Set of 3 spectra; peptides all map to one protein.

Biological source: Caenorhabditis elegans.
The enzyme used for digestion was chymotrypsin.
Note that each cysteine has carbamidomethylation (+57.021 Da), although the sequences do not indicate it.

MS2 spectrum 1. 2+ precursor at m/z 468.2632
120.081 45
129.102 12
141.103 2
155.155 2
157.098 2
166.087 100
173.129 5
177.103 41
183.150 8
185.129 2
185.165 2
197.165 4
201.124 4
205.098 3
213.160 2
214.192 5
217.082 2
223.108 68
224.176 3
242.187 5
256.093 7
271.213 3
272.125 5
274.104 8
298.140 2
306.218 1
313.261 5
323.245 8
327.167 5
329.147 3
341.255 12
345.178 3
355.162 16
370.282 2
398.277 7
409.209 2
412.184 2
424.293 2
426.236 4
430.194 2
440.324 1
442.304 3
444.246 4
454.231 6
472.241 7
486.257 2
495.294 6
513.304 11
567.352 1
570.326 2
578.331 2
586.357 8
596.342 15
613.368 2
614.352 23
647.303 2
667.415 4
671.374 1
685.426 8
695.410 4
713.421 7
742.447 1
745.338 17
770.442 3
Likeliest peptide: KLVGDTVGF [99%]
Peak labels: y1 = 166.087, y2 = 223.108, b2 = 242.187, b3 = 341.255, b4 = 398.277, b5 = 513.304, b6 = 614.352, b7 = 713.421, b8 = 770.442, y2-H2O = 205.098, b2-H2O = 224.176, b3-H2O = 323.245, b5-H2O = 495.294, b6-H2O = 596.342, b7-H2O = 695.410, a2 = 214.192, a3 = 313.261, a4 = 370.282, a6 = 586.357, a7 = 685.426, a8 = 742.447, internal-VG-CO = 129.102, internal-VG = 157.098, internal-TV-CO = 173.129, internal-LV-CO = 185.165, internal-TV = 201.124, internal-LV = 213.160, internal-DT = 217.082, internal-GDT-H2O = 256.093, internal-VGD = 272.125, internal-GDT = 274.104, Imm-F = 120.081

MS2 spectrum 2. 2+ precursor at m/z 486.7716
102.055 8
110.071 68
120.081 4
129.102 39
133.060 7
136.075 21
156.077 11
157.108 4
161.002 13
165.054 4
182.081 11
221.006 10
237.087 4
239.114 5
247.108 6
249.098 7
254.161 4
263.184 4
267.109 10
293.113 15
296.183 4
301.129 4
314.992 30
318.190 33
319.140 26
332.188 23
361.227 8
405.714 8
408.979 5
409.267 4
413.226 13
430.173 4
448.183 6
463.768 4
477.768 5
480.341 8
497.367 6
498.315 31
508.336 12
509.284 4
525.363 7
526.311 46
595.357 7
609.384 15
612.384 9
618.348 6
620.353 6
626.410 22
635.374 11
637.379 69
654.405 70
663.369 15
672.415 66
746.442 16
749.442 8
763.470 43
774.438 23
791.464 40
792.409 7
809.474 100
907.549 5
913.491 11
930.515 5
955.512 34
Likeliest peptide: RRLVEHY [98%]
Peak labels: y1 = 182.081, y2 = 319.140, y3 = 448.183, b4 = 525.363, b4++ = 263.184, b5 = 654.405, b6 = 791.464, y2-H2O = 301.129, y3-H2O = 430.173, b2-NH3 = 296.183, b3-NH3 = 409.267, b4-NH3 = 508.336, b5-NH3 = 637.379, b6-NH3 = 774.438, a4 = 497.367, a5 = 626.410, a6 = 763.470, parent-H2O++ = 477.768, Imm-E = 102.055, Imm-H = 110.071, Imm-Y = 136.075

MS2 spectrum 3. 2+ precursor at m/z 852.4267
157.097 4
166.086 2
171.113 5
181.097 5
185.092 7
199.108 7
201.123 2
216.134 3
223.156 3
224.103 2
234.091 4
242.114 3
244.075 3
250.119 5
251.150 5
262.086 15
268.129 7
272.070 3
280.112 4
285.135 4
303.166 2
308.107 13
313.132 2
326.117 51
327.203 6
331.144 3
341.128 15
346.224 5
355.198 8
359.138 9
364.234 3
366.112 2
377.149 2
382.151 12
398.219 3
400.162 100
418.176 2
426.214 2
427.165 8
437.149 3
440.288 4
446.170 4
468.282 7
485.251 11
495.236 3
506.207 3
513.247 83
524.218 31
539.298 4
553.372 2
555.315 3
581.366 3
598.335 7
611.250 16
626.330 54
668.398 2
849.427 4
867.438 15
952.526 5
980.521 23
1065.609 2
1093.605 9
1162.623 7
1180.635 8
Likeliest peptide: DFHILPSGIISPTCF [99%]
Peak labels: y1 = 166.086, y2 = 326.117, y3 = 427.165, y4 = 524.218, y5 = 611.250, b3 = 400.162, b4 = 513.247, b5 = 626.330, b8 = 867.438, b9 = 980.521, b10 = 1093.605, b11 = 1180.635, y2-H2O = 308.107, y4-H2O = 506.207, b3-H2O = 382.151, b4-H2O = 495.236, b8-H2O = 849.427, b11-H2O = 1162.623, a4 = 485.251, a5 = 598.335, a9 = 952.526, a10 = 1065.609, internal-PS-CO = 157.097, internal-GI = 171.113, internal-PT-H2O = 181.097, internal-PS = 185.092, internal-PT = 199.108, internal-IS = 201.123, internal-HI-CO = 223.156, internal-PSG-H2O = 224.103, internal-TC-CO = 234.091, internal-PSG = 242.114, internal-TC-H2O = 244.075, internal-HI = 251.150, internal-TC = 262.086, internal-FH = 285.135, internal-PTC-H2O = 341.128, internal-LPSG = 355.198, internal-PTC = 359.138, internal-HIL = 364.234, internal-FHI = 398.219, internal-SPTC = 446.170, internal-PSGII = 468.282, internal-PSGIIS = 555.315

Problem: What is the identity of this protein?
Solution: Adenylosuccinate synthetase (adss-1, P91134).

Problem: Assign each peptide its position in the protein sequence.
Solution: DFHILPSGIISPTCF (81-95), RRLVEHY (195-201), KLVGDTVGF (230-238).

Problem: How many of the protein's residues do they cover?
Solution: Coverage 7% (31/457 residues).